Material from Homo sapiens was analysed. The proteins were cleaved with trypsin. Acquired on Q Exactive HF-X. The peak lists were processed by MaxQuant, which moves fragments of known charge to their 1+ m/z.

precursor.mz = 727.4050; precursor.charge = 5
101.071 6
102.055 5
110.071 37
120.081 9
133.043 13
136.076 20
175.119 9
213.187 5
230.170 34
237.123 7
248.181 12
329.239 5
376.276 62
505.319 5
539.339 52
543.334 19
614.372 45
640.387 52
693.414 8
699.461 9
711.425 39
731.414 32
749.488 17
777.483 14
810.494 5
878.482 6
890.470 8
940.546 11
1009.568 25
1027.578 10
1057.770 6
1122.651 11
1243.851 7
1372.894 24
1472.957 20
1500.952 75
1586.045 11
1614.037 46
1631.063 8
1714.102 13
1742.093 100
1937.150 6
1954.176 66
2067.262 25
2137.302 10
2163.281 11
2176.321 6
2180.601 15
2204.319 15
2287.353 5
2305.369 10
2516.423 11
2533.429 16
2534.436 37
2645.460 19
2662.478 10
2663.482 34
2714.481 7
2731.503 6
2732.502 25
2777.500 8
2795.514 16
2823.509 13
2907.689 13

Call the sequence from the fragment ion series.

The precursor at m/z 727.4050, charge 5+, has a neutral mass of 3631.989 Da.

y series read C-terminus first; origin at water plus a proton (19.018):
y1 376.276: +357.258 = K(+229.16)
y2 539.339: +163.063 = Y
y3 640.387: +101.048 = T
y4 711.425: +71.038 = A
y5 810.494: +99.069 = V
Whole peptide (MH+) minus the last y ion: 2822.50 = an unresolved gap

In the b series, reading runs from the N-terminus and begins at a proton (1.007):
b(n) 1057.770: +1056.763 = an unresolved gap
b(n) 1243.851: +186.081 = W
b(n) 1372.894: +129.043 = E
b(n) 1500.952: +128.058 = Q
b(n) 1614.037: +113.085 = L/I
b(n) 1742.093: +128.056 = Q
b(n) 1954.176: +212.083 = a gap that could be D + P
b(n) 2067.262: +113.086 = L/I
b(n) 2204.319: +137.057 = H
b(n) 2305.369: +101.050 = T
b(n) 2534.436: +229.067 = a gap that could be D + N
b(n) 2663.482: +129.046 = E
b(n) 2823.509: +160.027 = C(+57.02)

Sequence with mass gaps: [1056.763 Da]WEQLQ[212.083 Da]LHT[229.067 Da]EC(+57.02)VATYK(+229.16). Leu and Ile weigh the same, so both are written L.

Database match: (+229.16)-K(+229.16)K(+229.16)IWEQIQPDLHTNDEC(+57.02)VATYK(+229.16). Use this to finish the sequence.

(+229.16)-K(+229.16)K(+229.16)I accounts for the 1056.763 gap (calc. 1056.763).
PD accounts for the 212.083 gap (calc. 212.080).
ND accounts for the 229.067 gap (calc. 229.070).
Total: 3631.984 Da calculated, 3631.989 Da from the precursor.

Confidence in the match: 99%
Matched peaks: b8 (1742.093), b6 (1500.952), b10 (1954.176), y1 (376.276), y2 (539.339), y3 (640.387), b7 (1614.037), y4 (711.425), b15 (2534.436), imm. H (110.071), cleaved tag (230.170), b16 (2663.482), b11 (2067.262), b5 (1372.894), imm. Y (136.076), a6 (1472.957), b16-18 (2645.460), a17 (2795.514), b12 (2204.319), b17 (2823.509), imm. C(cam) (133.043), a8 (1714.102), a7 (1586.045), b15-18 (2516.423), b13 (2305.369), y4-18 (693.414), b4 (1243.851), b10-17 (1937.150), b3 (1057.770), a12 (2176.321), imm. Q (101.071), b13-18 (2287.353), imm. E (102.055), y5 (810.494)